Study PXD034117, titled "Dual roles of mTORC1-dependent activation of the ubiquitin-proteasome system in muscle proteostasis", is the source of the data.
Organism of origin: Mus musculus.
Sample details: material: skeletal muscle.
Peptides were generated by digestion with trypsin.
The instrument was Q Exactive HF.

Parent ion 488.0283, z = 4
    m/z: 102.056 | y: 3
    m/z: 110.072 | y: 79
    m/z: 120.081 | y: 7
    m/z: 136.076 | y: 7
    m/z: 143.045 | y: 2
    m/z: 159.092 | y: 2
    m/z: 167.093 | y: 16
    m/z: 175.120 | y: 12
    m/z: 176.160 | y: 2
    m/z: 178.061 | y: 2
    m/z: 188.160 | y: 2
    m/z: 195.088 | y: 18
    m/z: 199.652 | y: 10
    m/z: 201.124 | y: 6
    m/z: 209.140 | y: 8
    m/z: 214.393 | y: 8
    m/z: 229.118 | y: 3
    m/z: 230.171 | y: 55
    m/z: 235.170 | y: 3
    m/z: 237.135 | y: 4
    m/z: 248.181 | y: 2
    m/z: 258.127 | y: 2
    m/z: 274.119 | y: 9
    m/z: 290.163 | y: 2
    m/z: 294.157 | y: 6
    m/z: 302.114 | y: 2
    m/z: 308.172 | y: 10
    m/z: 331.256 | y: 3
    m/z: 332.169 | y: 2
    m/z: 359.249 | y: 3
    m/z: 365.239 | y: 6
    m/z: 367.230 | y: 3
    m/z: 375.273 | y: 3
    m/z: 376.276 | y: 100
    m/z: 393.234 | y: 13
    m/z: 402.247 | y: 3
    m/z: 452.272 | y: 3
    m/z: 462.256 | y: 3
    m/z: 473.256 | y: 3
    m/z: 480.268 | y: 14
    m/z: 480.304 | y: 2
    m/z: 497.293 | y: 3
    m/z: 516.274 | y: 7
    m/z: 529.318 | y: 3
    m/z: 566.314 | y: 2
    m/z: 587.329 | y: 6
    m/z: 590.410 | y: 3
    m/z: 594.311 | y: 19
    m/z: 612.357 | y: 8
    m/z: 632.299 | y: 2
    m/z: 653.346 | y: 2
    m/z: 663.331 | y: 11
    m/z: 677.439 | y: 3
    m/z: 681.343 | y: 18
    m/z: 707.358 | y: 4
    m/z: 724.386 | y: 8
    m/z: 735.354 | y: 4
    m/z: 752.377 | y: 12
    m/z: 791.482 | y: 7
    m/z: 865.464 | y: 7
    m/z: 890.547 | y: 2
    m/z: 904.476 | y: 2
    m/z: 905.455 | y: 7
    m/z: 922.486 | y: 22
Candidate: (tmt)-YSNSALGHVNSTIK(tmt), probability 0.99
Modified residues: a TMT 6/10/11-plex tag on the N-terminus and a TMT 6/10/11-plex tag on K14 | Precursor error: +2.9 ppm | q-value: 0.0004 | Residues whose order the peaks leave open: T12-I13
Assignments: y1 (376.276) | Imm-H (110.072) | cleaved tag (230.171) | b7 (922.486) | b3 (594.311) | int GH (195.088) | b4 (681.343) | int GH-CO (167.093) | b2 (480.268) | b1 (393.234) | b5 (752.377) | b4-H2O (663.331) | int LGH (308.172) | int HV-CO (209.140) | a5 (724.386) | b7-NH3 (905.455) | b6 (865.464) | Imm-Y (136.076) | y5 (791.482) | a1 (365.239) | int GHV (294.157) | b5-NH3 (735.354) | int HV (237.135) | y3 (590.410) | y4 (677.439) | y1-NH3 (359.249) | a2 (452.272) | b2-H2O (462.256) | a3 (566.314) | y6 (890.547) | a4 (653.346) | b7-H2O (904.476)